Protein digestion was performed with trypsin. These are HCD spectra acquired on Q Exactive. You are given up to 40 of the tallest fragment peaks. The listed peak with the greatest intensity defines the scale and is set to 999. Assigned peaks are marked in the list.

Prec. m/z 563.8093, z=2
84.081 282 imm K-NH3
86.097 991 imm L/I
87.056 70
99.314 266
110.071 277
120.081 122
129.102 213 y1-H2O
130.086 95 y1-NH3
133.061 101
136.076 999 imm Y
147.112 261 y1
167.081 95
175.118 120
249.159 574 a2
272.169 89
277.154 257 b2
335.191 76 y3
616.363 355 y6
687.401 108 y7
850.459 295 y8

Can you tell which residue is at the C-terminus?
Lysine (K)

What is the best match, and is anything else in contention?
LYYAPALTSK, confident

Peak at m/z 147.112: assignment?
The ion y1 gives the peak at m/z 147.112; it corresponds to the last residue (K), charge 1+.